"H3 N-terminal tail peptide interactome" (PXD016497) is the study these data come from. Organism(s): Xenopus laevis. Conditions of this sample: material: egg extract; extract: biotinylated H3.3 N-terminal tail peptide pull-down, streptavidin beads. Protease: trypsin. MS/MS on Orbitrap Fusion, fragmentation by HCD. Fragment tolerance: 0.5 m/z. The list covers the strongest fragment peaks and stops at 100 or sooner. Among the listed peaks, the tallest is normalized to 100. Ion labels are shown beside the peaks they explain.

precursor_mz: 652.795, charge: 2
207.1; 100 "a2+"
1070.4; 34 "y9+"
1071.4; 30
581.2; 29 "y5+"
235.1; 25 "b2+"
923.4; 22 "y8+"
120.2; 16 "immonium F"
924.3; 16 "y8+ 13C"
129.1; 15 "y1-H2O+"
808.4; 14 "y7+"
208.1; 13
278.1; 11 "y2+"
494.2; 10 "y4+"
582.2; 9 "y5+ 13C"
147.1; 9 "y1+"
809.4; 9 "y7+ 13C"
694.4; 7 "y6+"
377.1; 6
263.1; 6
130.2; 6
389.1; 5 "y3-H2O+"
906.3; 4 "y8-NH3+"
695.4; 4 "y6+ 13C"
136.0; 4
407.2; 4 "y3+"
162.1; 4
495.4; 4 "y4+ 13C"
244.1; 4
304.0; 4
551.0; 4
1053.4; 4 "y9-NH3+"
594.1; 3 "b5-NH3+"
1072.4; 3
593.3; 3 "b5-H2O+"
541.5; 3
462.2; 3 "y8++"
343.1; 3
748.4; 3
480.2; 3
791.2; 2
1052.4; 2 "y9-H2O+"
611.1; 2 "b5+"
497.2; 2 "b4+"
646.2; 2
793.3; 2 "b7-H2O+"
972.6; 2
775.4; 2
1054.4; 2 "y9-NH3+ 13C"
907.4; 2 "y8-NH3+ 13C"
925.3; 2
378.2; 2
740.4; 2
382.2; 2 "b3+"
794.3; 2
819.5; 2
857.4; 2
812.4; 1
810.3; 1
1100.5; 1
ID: SFFDNISSEMK
Chance of being right: 0.99
PTMs: none | Monoisotopic mass: 1303.5755 Da | Matched intensity: 76% | Bonds covered: 9 of 10 | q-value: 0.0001 | Precursor neutral mass: 1303.575 Da | Order taken from the database: S1-F2